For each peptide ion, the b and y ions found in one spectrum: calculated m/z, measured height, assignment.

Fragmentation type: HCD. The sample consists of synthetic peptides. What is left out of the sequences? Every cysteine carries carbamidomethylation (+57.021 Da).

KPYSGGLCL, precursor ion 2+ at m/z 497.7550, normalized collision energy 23
132.102 : 36% = y1; 226.155 : 4% = b2; 292.133 : 48% = y2; 352.192 : 6% = b7 2+; 389.218 : 5% = b3
405.217 : 2% = y3; 432.208 : 31% = b8 2+; 476.250 : 2% = b4; 519.260 : 2% = y5; 533.272 : 2% = b5
590.293 : 11% = b6; 606.292 : 2% = y6; 703.377 : 100% = b7; 769.355 : 2% = y7; 863.408 : 72% = b8

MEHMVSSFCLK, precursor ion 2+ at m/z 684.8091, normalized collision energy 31
147.113 : 16% = y1; 260.197 : 12% = y2; 261.090 : 4% = b2; 398.149 : 76% = b3; 420.228 : 18% = y3
529.190 : 22% = b4; 554.768 : 100% = y9 2+; 567.296 : 9% = y4; 619.289 : 7% = y10 2+; 628.258 : 17% = b5
654.328 : 14% = y5; 715.290 : 5% = b6; 741.360 : 52% = y6; 802.322 : 4% = b7; 840.428 : 73% = y7
949.391 : 5% = b8; 971.469 : 64% = y8; 1108.528 : 13% = y9; 1109.421 : 5% = b9; 1222.505 : 2% = b10
1237.570 : 3% = y10

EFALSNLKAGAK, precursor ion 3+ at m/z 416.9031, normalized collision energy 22
147.113 : 1% = y1; 277.118 : 2% = b2; 346.208 : 2% = y4; 351.219 : 6% = y7 2+; 394.735 : 100% = y8 2+
451.277 : 56% = y9 2+; 474.303 : 3% = y5; 486.795 : 73% = y10 2+; 560.330 : 3% = y11 2+; 587.388 : 2% = y6
701.430 : 1% = y7; 788.462 : 4% = y8

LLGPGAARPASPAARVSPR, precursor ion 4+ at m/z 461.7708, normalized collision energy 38
175.119 : 4% = y1; 227.175 : 5% = b2; 272.172 : 1% = y2; 359.204 : 2% = y3; 427.254 : 2% = y8 2+
445.925 : 1% = y13 3+; 458.272 : 5% = y4; 469.604 : 1% = y14 3+; 470.770 : 1% = y9 2+; 488.611 : 15% = y15 3+
506.288 : 2% = y10 2+; 520.962 : 15% = y16 3+; 539.969 : 100% = y17 3+; 554.815 : 24% = y11 2+; 577.664 : 27% = y18 3+
668.384 : 6% = y13 2+; 732.413 : 2% = y15 2+

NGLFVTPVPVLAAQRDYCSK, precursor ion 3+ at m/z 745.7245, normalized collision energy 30
147.113 : 7% = y1; 172.072 : 36% = b2; 234.145 : 3% = y2; 285.156 : 100% = b3; 394.175 : 4% = y3
432.224 : 18% = b4; 531.293 : 3% = b5; 557.239 : 10% = y4; 606.296 : 4% = y10 2+; 704.356 : 81% = y12 2+
753.890 : 5% = y13 2+; 802.417 : 84% = y14 2+; 852.941 : 74% = y15 2+; 902.475 : 40% = y16 2+; 976.009 : 55% = y17 2+
1027.463 : 6% = y8; 1032.551 : 4% = y18 2+; 1098.500 : 7% = y9; 1211.584 : 5% = y10; 1407.705 : 35% = y12
1603.826 : 7% = y14

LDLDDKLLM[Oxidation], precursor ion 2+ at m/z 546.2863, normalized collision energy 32
166.053 : 100% = y1; 229.118 : 99% = b2; 279.137 : 35% = y2; 520.316 : 15% = y4; 635.343 : 35% = y5
700.351 : 39% = b6; 750.370 : 77% = y6; 813.435 : 36% = b7; 863.454 : 78% = y7; 926.519 : 14% = b8
978.481 : 51% = y8

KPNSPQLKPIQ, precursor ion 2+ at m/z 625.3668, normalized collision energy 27
147.076 : 30% = y1; 357.213 : 80% = y3; 485.308 : 10% = y4; 495.790 : 20% = b9 2+; 552.332 : 70% = b10 2+
561.319 : 30% = y10 2+; 765.425 : 30% = b7; 823.504 : 20% = y7; 893.520 : 100% = b8; 1024.579 : 10% = y9
1121.631 : 10% = y10

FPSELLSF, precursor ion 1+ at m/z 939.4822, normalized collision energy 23
245.128 : 4% = b2; 461.203 : 15% = b4; 574.287 : 49% = b5; 608.329 : 4% = y5; 687.371 : 100% = b6
774.403 : 45% = b7; 792.414 : 9% = y7

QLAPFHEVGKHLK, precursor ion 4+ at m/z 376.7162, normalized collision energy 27
147.113 : 20% = y1; 199.132 : 14% = y3 2+; 242.150 : 2% = b2; 260.197 : 14% = y2; 291.690 : 3% = y5 2+
316.519 : 11% = y8 3+; 341.224 : 11% = y6 2+; 365.542 : 5% = y9 3+; 397.256 : 18% = y3; 397.893 : 100% = y10 3+
405.745 : 6% = y7 2+; 415.556 : 2% = b11 3+; 421.572 : 15% = y11 3+; 453.251 : 10% = b12 3+; 474.275 : 52% = y8 2+
525.351 : 1% = y4; 547.809 : 37% = y9 2+; 582.372 : 17% = y5; 596.335 : 36% = y10 2+; 622.830 : 2% = b11 2+
631.854 : 7% = y11 2+; 681.441 : 10% = y6; 810.483 : 11% = y7; 947.542 : 3% = y8

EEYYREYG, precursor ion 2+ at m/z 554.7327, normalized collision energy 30
239.103 : 19% = y2; 259.092 : 28% = b2; 344.158 : 2% = y5 2+; 425.690 : 16% = y6 2+; 524.246 : 56% = y4
687.310 : 85% = y5; 741.320 : 3% = b5; 850.373 : 100% = y6; 870.363 : 9% = b6; 979.416 : 7% = y7

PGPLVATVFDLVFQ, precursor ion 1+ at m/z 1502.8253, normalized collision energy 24
365.218 : 3% = b4; 464.287 : 6% = b5; 535.324 : 11% = b6; 636.372 : 7% = b7; 735.440 : 16% = b8
882.508 : 14% = b9; 968.509 : 2% = y8; 997.535 : 24% = b10; 1039.546 : 3% = y9; 1110.619 : 39% = b11
1209.688 : 100% = b12; 1348.751 : 3% = y12; 1356.756 : 47% = b13

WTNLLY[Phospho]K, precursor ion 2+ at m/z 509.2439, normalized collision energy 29
147.113 : 10% = y1; 288.134 : 20% = b2; 390.142 : 74% = y2; 402.177 : 5% = b3; 503.227 : 66% = y3
515.261 : 2% = b4; 616.311 : 43% = y4; 730.354 : 100% = y5; 831.401 : 82% = y6

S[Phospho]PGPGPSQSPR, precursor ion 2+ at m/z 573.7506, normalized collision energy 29
175.119 : 2% = y1; 265.058 : 6% = b2; 272.172 : 2% = y2; 322.080 : 4% = b3; 336.177 : 6% = y6 2+
359.204 : 4% = y3; 364.688 : 2% = y7 2+; 413.214 : 100% = y8 2+; 441.725 : 13% = y9 2+; 487.262 : 2% = y4
490.251 : 6% = y10 2+; 671.347 : 14% = y6; 728.369 : 10% = y7; 825.421 : 40% = y8; 882.443 : 6% = y9